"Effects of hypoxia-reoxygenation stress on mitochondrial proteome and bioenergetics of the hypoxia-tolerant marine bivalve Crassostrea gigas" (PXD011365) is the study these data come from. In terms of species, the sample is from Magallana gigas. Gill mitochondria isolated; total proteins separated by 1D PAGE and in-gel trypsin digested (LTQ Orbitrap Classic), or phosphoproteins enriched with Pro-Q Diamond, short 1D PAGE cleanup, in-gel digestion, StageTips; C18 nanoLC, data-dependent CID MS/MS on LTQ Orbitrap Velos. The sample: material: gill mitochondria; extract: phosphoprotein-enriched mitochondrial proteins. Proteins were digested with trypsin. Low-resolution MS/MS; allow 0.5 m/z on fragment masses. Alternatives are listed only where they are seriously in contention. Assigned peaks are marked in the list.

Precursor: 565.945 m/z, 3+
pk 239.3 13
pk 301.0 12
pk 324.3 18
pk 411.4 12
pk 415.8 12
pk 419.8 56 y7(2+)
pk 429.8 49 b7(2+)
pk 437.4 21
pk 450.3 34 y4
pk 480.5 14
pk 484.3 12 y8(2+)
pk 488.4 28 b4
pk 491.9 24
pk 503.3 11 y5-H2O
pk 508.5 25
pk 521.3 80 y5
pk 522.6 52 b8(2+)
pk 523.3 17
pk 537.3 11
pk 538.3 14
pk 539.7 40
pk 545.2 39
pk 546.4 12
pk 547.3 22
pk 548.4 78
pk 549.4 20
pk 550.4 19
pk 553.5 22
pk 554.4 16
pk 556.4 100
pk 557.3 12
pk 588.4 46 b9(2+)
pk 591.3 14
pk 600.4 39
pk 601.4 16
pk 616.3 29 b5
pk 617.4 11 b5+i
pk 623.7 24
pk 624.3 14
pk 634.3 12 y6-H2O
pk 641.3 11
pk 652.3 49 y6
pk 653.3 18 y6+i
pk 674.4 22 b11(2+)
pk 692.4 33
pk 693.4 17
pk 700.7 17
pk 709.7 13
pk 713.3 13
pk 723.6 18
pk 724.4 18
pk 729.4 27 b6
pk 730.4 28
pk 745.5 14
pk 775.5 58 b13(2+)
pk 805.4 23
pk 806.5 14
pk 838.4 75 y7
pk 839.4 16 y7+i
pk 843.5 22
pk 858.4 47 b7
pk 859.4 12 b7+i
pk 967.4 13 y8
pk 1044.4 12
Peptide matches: {"KMLDQLEWMATAMK": "99%"}
Chemical formula: C74H122N18O21S3; Monoisotopic mass: 1694.8194 Da; Neutral mass: 1694.813 Da; Order taken from the database: K1-D4, A12-M13